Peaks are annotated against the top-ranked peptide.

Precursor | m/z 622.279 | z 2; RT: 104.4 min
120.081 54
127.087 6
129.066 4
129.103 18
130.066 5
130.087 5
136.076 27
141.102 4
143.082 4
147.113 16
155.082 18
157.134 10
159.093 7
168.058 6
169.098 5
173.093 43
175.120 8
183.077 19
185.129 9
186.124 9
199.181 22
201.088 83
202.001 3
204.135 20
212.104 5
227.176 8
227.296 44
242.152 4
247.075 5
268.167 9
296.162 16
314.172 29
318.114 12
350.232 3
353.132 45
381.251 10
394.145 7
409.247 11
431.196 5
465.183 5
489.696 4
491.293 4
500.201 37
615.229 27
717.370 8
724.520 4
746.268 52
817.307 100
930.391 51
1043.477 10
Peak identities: 120.081 [immonium F], 129.103 [y1-H2O], 130.087 [y1-NH3], 147.113 [y1], 157.134 [AL-CO internal], 173.093 [a2], 183.077 [b2-H2O], 185.129 [AL internal], 186.124 [y2-H2O], 199.181 [LL-CO internal], 201.088 [b2], 204.135 [y2], 227.176 [LL internal], 247.075 [MD internal], 296.162 [b3-H2O], 314.172 [b3], 318.114 [AMD internal], 353.132 [y3], 394.145 [MDF internal], 409.247 [b4-H2O], 431.196 [LAMD internal], 465.183 [AMDF internal], 500.201 [y4], 615.229 [y5], 746.268 [y6], 817.307 [y7], 930.391 [y8], 1043.477 [y9]
Candidate: EALLAMDFC[Methylthio]GK
Confidence: 0.99
Share of listed intensity explained: 79%
Bond coverage: 9 of 10
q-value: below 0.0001
Neutral mass: 1242.543 Da

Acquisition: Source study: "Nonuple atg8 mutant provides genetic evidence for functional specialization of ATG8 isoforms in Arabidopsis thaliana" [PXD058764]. The origin of the sample is Arabidopsis thaliana. Experimental condition: strain: Col-0; material: seedlings, 7-day-old; extract: streptavidin pull-down of biotinylated proteins, on-bead trypsin digest. The sample was digested using trypsin. Tandem mass spectra were obtained on Orbitrap Exploris 480 by means of HCD fragmentation.